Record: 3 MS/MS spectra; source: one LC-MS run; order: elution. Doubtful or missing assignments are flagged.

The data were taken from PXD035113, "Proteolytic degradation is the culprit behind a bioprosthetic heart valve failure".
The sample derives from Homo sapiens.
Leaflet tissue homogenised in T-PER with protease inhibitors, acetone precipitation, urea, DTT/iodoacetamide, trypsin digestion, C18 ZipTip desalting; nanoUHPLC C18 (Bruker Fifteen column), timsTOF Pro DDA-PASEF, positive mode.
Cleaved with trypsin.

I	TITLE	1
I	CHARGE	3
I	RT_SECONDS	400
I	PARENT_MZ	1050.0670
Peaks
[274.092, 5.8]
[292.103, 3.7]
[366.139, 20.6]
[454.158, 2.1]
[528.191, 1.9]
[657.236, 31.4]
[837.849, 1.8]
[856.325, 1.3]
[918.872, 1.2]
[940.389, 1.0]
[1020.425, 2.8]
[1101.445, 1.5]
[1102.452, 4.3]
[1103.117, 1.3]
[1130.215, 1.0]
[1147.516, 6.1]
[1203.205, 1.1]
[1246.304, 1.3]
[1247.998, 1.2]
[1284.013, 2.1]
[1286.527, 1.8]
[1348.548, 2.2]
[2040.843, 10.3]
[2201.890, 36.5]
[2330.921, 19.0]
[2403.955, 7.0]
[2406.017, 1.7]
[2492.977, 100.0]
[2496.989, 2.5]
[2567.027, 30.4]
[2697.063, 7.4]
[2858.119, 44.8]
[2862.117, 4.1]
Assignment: not identified

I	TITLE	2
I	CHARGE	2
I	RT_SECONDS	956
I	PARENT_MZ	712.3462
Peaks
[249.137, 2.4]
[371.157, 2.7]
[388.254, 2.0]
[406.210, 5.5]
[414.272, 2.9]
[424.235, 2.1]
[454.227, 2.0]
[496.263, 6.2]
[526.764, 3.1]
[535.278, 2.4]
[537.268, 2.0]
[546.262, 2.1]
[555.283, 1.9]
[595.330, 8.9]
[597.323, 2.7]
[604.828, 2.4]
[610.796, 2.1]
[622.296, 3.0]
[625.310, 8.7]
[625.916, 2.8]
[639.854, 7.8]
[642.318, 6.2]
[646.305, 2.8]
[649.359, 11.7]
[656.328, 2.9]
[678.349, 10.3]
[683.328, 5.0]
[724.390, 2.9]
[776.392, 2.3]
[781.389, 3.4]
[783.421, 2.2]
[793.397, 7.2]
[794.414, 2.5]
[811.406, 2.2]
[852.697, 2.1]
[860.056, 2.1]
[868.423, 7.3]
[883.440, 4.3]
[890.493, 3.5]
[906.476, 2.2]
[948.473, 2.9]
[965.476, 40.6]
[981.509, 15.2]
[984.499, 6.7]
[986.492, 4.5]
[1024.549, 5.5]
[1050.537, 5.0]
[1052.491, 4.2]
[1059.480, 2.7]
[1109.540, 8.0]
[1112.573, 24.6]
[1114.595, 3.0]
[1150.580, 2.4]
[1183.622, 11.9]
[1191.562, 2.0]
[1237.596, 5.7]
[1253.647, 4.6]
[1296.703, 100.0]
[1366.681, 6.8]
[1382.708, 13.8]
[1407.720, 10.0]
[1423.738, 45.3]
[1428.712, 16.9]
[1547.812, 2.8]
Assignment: no reliable match

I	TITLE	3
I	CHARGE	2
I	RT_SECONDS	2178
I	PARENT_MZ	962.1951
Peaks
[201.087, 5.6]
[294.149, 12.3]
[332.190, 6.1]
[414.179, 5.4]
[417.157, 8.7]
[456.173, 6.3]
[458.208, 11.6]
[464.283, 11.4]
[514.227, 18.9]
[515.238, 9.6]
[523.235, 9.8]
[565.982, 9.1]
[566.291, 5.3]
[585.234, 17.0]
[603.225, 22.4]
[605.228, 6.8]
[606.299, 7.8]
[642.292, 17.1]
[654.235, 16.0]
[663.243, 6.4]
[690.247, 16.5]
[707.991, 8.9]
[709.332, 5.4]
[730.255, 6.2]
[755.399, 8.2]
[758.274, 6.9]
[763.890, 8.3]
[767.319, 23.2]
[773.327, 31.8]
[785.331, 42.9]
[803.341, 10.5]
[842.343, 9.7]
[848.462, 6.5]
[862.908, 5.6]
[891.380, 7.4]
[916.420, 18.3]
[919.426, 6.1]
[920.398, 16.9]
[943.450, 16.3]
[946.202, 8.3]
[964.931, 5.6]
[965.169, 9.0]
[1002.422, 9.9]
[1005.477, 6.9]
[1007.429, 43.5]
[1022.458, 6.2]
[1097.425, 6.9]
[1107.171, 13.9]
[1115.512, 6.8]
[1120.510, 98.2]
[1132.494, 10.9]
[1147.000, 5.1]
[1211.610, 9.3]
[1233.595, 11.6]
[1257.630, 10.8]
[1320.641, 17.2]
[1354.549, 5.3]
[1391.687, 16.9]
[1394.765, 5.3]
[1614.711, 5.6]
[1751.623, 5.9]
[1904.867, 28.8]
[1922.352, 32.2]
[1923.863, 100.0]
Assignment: unidentified